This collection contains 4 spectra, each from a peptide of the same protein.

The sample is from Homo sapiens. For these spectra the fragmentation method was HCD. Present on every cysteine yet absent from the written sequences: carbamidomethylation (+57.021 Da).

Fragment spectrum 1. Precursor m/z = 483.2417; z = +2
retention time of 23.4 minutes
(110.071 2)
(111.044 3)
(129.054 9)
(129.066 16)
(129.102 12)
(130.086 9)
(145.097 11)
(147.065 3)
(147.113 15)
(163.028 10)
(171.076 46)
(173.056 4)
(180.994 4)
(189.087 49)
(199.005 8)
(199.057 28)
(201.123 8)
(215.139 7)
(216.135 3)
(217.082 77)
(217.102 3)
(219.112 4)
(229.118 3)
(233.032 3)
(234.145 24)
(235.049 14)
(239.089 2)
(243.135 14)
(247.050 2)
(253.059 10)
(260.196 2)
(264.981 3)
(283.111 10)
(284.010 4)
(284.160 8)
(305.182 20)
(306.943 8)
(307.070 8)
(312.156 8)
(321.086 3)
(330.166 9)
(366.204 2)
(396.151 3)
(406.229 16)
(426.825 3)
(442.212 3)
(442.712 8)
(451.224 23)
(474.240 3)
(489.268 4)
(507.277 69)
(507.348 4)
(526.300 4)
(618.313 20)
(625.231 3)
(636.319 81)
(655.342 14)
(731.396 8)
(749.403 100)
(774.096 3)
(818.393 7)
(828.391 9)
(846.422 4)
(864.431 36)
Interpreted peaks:
147.113 y1 +K
234.145 y2 +S
305.182 y3 +A
406.229 y4 +T
507.277 y5 +T
636.319 y6 +E
749.403 y7 +L
864.431 y8 +D
217.082 b2 +TD
330.166 b3 +L
129.102 y1-H2O
130.086 y1-NH3
216.135 y2-H2O
489.268 y5-H2O
618.313 y6-H2O
731.396 y7-H2O
366.204 y7-H2O 2+
846.422 y8-H2O
312.156 b3-H2O
189.087 a2
474.240 p-H2O 2+
201.123 int DL-CO
215.139 int LE-CO
229.118 int DL
243.135 int LE
Shortlist:
#1 TDLETTASK | 99%

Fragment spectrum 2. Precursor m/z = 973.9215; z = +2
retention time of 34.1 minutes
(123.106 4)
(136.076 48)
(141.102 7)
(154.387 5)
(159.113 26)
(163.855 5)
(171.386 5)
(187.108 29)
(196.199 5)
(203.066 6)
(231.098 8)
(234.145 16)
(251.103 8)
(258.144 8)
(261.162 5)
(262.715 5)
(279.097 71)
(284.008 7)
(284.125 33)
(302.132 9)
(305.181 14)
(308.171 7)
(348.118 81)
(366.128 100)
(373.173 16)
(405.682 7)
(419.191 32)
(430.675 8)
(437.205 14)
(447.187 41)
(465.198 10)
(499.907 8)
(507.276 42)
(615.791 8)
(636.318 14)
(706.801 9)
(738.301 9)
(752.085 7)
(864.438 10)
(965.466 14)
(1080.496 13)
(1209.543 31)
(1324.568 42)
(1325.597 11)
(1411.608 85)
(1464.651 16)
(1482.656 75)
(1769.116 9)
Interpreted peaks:
234.145 y2 +SK
305.181 y3 +A
507.276 y5 +TT
636.318 y6 +E
864.438 y8 +DL
965.466 y9 +T
1080.496 y10 +D
1209.543 y11 +E
1324.568 y12 +D
1411.608 y13 +S
1482.656 y14 +A
279.097 b2 +YD
366.128 b3 +S
465.198 b4 +V
738.301 b7 +ASD
1464.651 y14-H2O
348.118 b3-H2O
447.187 b4-H2O
251.103 a2
437.205 a4
159.113 int SV-CO
187.108 int SV
203.066 int DS
231.098 int ET
258.144 int SVA
284.125 int DSV-H2O
302.132 int DSV
373.173 int DSVA
136.076 imm. Y
Shortlist:
#1 YDSVASDEDTDLETTASK | 99%

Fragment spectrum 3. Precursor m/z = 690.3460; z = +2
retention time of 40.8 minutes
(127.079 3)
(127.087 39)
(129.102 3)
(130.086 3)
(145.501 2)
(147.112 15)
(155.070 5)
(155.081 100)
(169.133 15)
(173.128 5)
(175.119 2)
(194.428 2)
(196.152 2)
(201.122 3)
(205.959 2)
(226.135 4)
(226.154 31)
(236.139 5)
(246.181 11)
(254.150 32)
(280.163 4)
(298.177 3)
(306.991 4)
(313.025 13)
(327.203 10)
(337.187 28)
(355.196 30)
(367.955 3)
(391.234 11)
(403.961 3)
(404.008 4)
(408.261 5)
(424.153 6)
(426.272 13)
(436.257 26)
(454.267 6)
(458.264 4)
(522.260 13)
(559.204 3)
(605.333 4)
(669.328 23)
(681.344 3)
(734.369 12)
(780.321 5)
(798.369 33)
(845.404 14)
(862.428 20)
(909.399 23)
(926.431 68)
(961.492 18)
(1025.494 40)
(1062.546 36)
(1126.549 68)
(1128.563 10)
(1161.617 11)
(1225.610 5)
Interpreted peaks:
147.112 y1 +K
246.181 y2 +V
522.260 y4 +M(ox)E
669.328 y5 +F
798.369 y6 +E
926.431 y7 +Q
1025.494 y8 +V
1126.549 y9 +T
1225.610 y10 +V
155.081 b2 +GP
254.150 b3 +V
355.196 b4 +T
454.267 b5 +V
129.102 y1-H2O
130.086 y1-NH3
458.264 y4-CH4SO
605.333 y5-CH4SO
734.369 y6-CH4SO
862.428 y7-CH4SO
909.399 y7-NH3
1062.546 y9-CH4SO
1161.617 y10-CH4SO
236.139 b3-H2O
337.187 b4-H2O
436.257 b5-H2O
127.087 a2
226.154 a3
327.203 a4
426.272 a5
681.344 p-H2O 2+
173.128 int VT-CO
201.122 int VT
280.163 int PVT-H2O
298.177 int PVT
424.153 int EFM(ox)
Shortlist:
#1 GPVTVQEFM(ox)EVK | 99%

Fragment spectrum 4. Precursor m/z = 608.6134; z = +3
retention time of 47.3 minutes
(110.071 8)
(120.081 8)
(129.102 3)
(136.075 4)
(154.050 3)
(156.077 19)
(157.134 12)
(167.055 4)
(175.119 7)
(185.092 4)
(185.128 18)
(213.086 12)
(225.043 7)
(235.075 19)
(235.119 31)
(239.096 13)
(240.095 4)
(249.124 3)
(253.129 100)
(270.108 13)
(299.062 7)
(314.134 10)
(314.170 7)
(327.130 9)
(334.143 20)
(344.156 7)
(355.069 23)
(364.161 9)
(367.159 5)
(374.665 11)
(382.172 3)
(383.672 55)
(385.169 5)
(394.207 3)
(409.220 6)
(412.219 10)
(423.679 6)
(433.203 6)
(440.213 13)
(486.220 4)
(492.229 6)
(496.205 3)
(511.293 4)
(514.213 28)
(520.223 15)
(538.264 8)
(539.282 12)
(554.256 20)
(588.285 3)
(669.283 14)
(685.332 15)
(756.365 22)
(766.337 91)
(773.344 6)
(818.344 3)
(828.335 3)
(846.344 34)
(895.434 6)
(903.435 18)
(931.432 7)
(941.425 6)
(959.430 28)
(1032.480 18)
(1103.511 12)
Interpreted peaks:
156.077 y1 +H
253.129 y2 +P
382.172 y3 +E
554.256 y5 +TA
669.283 y6 +D
766.337 y7 +P
383.672 y7 2+
433.203 y8 2+ +V
235.075 b2 +SM(ox)
334.143 b3 +V
520.223 b4 +W
846.344 b8
959.430 b9 +L
235.119 y2-H2O
364.161 y3-H2O
374.665 y7-H2O 2+
828.335 b8-H2O
895.434 b9-CH4SO
941.425 b9-H2O
492.229 a4
818.344 a8
931.432 a9
185.092 int PD-CO
213.086 int PD
270.108 int PGD
314.134 int PDT
327.130 int PGDG
385.169 int PDTA
440.213 int PGDGL
514.213 int PDTAE
539.282 int PGDGLV
110.071 imm. H
Shortlist:
#1 SM(ox)VWPGDGLVPDTAEPH | 99%

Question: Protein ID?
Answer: ARF GTPase-activating protein GIT2 (GIT2, Q14161).

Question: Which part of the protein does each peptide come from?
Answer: YDSVASDEDTDLETTASK (392-409), TDLETTASK (401-409), GPVTVQEFMEVK (423-434), SMVWPGDGLVPDTAEPH (614-630).

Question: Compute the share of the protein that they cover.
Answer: 47 out of 759 residues (6%).